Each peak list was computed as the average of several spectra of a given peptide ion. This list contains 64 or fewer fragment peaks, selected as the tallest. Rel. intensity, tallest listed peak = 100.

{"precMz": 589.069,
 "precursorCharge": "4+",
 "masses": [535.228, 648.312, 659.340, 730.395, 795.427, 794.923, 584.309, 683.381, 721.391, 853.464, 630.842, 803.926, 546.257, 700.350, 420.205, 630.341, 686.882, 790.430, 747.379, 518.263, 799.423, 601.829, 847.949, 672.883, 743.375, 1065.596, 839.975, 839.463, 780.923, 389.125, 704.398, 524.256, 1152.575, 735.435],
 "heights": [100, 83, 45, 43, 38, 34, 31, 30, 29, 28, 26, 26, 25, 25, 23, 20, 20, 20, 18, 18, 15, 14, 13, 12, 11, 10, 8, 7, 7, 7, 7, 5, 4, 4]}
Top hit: YRPELPPVLHGISFVIN[Deamidated]GSEK - 99%
Mods: deamidation on N17; Elemental formula: C109H169N27O31; Calculated mass: 2352.2478 Da; Backbone bonds with an ion: 12 of 20; Order taken from the database: Y1-E4, P7-L9, G18-K21
Identified fragments: 389.13 internal N[Deamidated]GSE, 420.21 y4, 518.26 a4, 535.23 y5, 546.26 b4, 601.83 b10^2, 630.34 b11^2, 630.84 b11^2 M+1, 648.31 y6, 659.34 b5, 686.88 b12^2, 721.39 b13-H2O^2, 730.40 b13^2, 747.38 y7, 794.92 b14-H2O^2, 795.43 b14-H2O^2 M+1, 799.42 y15^2, 803.93 b14^2, 847.95 y16^2, 1065.60 b9

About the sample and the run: The sample was obtained from Zea mays. The technique used to fragment the peptides was CID.